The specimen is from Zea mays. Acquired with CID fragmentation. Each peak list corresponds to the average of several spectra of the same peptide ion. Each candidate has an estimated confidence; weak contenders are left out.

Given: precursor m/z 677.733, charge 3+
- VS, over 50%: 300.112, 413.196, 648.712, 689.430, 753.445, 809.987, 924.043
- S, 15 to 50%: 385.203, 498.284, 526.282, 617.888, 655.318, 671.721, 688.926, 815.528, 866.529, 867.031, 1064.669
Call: SPDLLEAAVAHIQLIIVTK
Estimated probability: 0.90
Molecular formula: C93H159N23O27; Monoisotopic mass: 2030.1776 Da; Matched intensity: 98%; Bond coverage: 8 of 18
Ion assignments: b3 (300.112); a4 (385.203); b4 (413.196); a5 (498.284); b5 (526.282); y11^2 (617.888); y18^3 (648.712); b6 (655.318); p-H2O^3 (671.721); y13^2 (688.926); y13^2 13C (689.430); y14^2 (753.445); y15^2 (809.987); y16^2 (866.529); y16^2 13C (867.031); y17^2 (924.043); y9 (1064.669)